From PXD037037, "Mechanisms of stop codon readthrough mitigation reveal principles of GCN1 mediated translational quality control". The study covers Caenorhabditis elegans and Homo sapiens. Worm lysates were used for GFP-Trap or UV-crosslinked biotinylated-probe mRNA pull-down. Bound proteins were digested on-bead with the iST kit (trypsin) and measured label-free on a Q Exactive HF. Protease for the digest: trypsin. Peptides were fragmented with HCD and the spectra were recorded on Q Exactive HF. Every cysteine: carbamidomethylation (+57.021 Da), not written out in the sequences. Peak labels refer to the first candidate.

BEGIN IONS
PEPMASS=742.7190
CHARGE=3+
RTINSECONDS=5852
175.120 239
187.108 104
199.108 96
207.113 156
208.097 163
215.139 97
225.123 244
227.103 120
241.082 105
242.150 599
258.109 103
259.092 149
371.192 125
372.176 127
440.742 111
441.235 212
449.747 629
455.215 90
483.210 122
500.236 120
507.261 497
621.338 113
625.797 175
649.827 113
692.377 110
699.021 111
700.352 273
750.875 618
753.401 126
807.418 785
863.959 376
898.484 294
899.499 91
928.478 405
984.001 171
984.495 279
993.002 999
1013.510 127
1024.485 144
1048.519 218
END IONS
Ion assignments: 175.120 is y1, 898.484 is y7, 449.747 is y7++, 1013.510 is y8, 507.261 is y8++, 649.827 is y11++, 700.352 is y12++, 750.875 is y13++, 807.418 is y14++, 863.959 is y15++, 928.478 is y16++, 993.002 is y17++, 242.150 is b2, 371.192 is b3, 500.236 is b4, 753.401 is y6-NH3, 440.742 is y7-H2O++, 441.235 is y7-NH3++, 984.001 is y17-H2O++, 984.495 is y17-NH3++, 1048.519 is y18-NH3++, 225.123 is b2-NH3, 483.210 is b4-NH3, 199.108 is internal PE-CO, 215.139 is internal LT, 227.103 is internal PE, 241.082 is internal EE-H2O, 258.109 is internal QE, 259.092 is internal EE, 372.176 is internal EEI
Peptide matches:
#1 LQEEILTTAVDDQPENVRR (99%)
Elemental formula: C93H156N28O35
Precursor mass error: +2.9 ppm
Intensity explained: 87%
Bonds covered: 10 of 18
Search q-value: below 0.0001
Organism: Caenorhabditis elegans
Measured neutral mass: 2225.135 Da
Order not shown by the fragments: L1-Q2, A9-D11, Q13-R18